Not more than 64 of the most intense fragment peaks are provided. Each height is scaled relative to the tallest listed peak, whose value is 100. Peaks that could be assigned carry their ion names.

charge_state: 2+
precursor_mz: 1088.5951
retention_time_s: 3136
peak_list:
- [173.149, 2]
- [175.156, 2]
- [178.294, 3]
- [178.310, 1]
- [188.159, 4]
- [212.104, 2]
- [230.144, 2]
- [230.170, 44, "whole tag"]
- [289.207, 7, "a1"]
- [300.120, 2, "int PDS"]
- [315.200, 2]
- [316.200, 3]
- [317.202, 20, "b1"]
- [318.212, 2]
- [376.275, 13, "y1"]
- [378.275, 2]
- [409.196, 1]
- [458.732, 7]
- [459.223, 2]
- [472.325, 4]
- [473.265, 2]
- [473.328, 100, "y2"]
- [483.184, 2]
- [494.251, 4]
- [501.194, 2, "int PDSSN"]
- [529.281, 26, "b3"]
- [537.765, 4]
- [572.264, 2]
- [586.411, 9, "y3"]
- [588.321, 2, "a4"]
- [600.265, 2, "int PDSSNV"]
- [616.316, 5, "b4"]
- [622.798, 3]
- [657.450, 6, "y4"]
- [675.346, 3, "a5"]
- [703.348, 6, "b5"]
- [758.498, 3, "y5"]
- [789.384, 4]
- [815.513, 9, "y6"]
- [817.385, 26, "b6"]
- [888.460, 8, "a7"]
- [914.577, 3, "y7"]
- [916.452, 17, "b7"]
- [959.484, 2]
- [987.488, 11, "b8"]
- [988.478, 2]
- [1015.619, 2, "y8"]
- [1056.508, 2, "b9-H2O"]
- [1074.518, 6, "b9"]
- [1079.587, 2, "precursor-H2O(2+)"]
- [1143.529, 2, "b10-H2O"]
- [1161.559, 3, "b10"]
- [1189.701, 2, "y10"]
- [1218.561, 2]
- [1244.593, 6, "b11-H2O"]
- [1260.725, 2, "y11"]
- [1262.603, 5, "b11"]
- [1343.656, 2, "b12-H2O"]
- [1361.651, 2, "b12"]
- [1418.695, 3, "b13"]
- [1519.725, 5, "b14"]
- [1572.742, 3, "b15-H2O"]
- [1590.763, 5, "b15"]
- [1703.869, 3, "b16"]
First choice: [+229.1629]-SPDSSNVASSTVGTALPK[+229.1629] (secure, 99%)
Molecular formula: C87[13C]8H160N22[15N]2O33
Theoretical neutral mass: 2175.1789 Da
Matched intensity: 86%
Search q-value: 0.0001
Source protein: HECT domain E3 ubiquitin protein ligase 4 (Hectd4, E9Q2E4)
Location: 2765-2782
Taxon: Mus musculus
Precursor neutral mass: 2175.176 Da
Order not shown by the fragments: P2-D3

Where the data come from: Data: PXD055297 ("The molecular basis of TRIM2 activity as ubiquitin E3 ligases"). Organisms in this study: Homo sapiens and Mus musculus. Sample conditions: method: TMT isobaric labelling, high pH reversed-phase fractionation, nanoLC-MS/MS DDA; fraction: fraction 11. The peptides come from proteins digested with trypsin. For these spectra the fragmentation method was HCD.